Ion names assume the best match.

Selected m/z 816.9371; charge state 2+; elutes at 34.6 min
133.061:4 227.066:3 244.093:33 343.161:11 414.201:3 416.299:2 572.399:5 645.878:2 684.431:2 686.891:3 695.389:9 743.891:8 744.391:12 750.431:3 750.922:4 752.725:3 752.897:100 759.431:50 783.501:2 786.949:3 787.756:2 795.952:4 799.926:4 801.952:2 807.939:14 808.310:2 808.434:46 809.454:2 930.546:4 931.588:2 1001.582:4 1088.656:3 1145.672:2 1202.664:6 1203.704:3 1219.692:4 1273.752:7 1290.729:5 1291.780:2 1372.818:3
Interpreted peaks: y3 at 416.299, y4 at 572.399, y10 at 1219.692, y11 at 1290.729, y13^2 at 759.431, b2 at 244.093, b3 at 343.161, b4 at 414.201, b13^2 at 743.891, y7-17 at 930.546, y8-17 at 1001.582, y10-17 at 1202.664, y12-17^2 at 686.891, y13-18^2 at 750.431, y13-17^2 at 750.922, b2-17 at 227.066, precursor-18^2 at 807.939, precursor-17^2 at 808.434, b13^2 iso1 at 744.391
Putative peptide: DQVANSAFVERLRK 90%
Chemical formula: C70H117N23O22
Calculated monoisotopic mass: 1631.8744 Da
Mass error: -9.0 ppm
Precursor neutral mass: 1631.860 Da
Stretches of unproven order: N5-E10, L12-R13

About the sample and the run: The sample originates from Homo sapiens. Proteolysis was carried out with trypsin. Precursors were fragmented using HCD.